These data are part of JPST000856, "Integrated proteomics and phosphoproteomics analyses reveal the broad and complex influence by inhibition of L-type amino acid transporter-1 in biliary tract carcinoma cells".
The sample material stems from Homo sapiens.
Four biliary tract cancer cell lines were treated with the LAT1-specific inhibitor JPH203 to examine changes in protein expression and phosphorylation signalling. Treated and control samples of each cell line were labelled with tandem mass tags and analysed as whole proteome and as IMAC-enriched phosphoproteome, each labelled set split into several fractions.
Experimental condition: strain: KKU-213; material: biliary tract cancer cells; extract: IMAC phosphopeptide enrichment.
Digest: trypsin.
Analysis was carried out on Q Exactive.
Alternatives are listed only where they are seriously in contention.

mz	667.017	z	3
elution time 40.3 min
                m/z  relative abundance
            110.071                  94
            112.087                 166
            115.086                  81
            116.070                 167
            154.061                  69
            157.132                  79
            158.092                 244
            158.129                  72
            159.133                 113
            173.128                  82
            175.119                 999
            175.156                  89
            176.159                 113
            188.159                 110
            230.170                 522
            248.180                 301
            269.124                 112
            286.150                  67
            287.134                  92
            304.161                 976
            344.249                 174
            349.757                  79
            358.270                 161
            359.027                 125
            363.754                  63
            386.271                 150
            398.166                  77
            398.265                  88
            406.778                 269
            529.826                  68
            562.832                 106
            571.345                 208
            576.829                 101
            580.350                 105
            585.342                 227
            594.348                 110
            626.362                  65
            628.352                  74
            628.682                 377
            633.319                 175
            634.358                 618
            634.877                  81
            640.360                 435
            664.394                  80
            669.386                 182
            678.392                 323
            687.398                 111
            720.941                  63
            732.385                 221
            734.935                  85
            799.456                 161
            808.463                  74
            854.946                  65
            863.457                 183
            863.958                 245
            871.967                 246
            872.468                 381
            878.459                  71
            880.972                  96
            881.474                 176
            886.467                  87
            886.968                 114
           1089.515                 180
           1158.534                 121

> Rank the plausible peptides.
(+229.16)-RK(+229.16)S(+79.97)GGNEVSIEER
Est. probability: 99%

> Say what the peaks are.
immonium R-17 = 112.087, y1-17 = 158.092, y1 = 175.119, whole tag = 230.170, y2-18 = 286.150, y2-17 = 287.134, y2 = 304.161, b2-17(2+) = 363.754, b1 = 386.271, b3-98(2+) = 406.778, b7-98(2+) = 585.342, y5 = 633.319, prec-98(3+) = 634.358, b8-98(2+) = 634.877, b9-98(2+) = 678.392, y6 = 732.385, b10-98(2+) = 734.935, b11-98(2+) = 799.456, y10 = 1089.515, y11-98 = 1158.534